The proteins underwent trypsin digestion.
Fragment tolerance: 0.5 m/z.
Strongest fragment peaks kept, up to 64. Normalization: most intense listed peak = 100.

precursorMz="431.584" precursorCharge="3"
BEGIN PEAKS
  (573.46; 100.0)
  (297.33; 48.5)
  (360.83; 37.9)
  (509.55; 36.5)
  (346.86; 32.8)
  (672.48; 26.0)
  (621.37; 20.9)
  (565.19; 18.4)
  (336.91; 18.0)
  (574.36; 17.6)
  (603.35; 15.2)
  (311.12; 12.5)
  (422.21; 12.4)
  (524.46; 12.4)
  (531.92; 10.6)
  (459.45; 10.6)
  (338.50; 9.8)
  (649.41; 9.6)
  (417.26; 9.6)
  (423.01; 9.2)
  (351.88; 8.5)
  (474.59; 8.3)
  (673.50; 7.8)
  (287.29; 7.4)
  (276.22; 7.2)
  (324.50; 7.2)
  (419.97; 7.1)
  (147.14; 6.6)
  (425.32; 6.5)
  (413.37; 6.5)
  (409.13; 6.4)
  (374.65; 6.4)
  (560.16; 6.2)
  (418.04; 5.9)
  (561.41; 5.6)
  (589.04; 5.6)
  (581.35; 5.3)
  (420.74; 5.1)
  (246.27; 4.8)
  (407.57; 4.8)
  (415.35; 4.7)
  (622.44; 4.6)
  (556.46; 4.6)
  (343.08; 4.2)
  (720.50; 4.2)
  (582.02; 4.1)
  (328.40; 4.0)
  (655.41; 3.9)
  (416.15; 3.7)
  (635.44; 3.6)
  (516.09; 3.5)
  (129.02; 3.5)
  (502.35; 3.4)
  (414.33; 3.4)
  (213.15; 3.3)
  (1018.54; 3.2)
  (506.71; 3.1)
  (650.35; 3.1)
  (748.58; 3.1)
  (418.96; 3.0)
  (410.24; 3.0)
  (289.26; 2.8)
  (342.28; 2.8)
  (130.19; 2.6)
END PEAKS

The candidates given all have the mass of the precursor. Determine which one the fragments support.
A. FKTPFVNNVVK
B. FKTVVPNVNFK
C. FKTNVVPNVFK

Choose A, FKTPFVNNVVK.

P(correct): 98%
Identified fragments:
147.14 y1
246.27 y2
276.22 b2
287.29 y5²⁺
311.12 b5²⁺
336.91 y6²⁺
351.88 b6-H2O²⁺
360.83 b6²⁺
459.45 y4
509.55 y9²⁺
524.46 b9²⁺
573.46 y5 or y10²⁺
603.35 b5-H2O
621.37 b5
622.44 b5+i
672.48 y6
673.50 y6+i
720.50 b6